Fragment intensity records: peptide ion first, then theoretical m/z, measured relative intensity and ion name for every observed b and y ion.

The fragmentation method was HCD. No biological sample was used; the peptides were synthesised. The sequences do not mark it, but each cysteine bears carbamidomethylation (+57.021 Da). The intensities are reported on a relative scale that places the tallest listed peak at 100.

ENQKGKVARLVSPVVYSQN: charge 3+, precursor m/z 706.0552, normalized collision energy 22
133.061	16	y1
244.093	7	b2
261.119	14	y2
348.151	15	y3
511.215	22	y4
610.283	5	y5
612.365	5	b11++
655.881	7	b12++
753.941	30	b14++
803.475	100	b15++
806.404	2	y7
885.007	46	b16++
893.436	1	y8
928.523	29	b17++
937.036	1	y17++
992.552	22	b18++

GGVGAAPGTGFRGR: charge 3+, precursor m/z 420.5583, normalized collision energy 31
115.050	1	b2
175.119	1	y1
214.119	4	b3
232.140	1	y2
271.140	2	b4
347.193	1	y6++
375.704	2	y7++
424.230	56	y8++
459.749	23	y9++
495.267	15	y10++
514.767	3	b12++
523.778	100	y11++
573.312	2	y12++
592.331	1	y5
750.401	2	y7
847.453	4	y8

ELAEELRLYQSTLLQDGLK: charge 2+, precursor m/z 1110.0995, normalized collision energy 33
147.113	33	y1
243.134	8	b2
260.197	14	y2
314.171	5	b3
317.218	100	y3
432.245	39	y4
443.214	4	b4
560.304	33	y5
623.327	9	b10++
666.843	2	b11++
673.388	36	y6
685.340	2	b6
767.933	2	y13++
773.909	2	b13++
786.472	12	y7
824.475	12	y14++
841.441	14	b7
887.520	6	y8
888.996	9	y15++
953.518	3	y16++
954.525	11	b8
974.552	14	y9
980.505	6	b17++
989.036	2	y17++
1045.578	9	y18++
1102.610	16	y10
1117.589	16	b9
1245.647	16	b10
1265.674	6	y11
1332.679	7	b11
1378.758	3	y12
1433.727	9	b12
1546.811	13	b13
1659.895	10	b14
1787.954	2	b15
1902.981	6	b16

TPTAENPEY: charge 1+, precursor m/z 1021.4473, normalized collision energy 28
199.108	10	b2
300.155	6	b3
311.124	2	y2
371.193	16	b4
408.177	62	y3
500.235	42	b5
522.219	26	y4
614.278	100	b6
651.262	3	y5
711.331	6	b7
722.299	3	y6
823.347	6	y7
840.373	15	b8
920.400	5	y8

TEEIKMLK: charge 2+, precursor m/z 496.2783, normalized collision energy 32
147.113	41	y1
231.098	98	b2
260.197	17	y2
316.712	2	y5++
360.140	36	b3
381.233	6	y6++
391.237	34	y3
445.754	15	y7++
473.224	9	b4
519.332	34	y4
601.319	3	b5
632.416	36	y5
732.360	14	b6
761.459	100	y6
845.444	8	b7
890.502	16	y7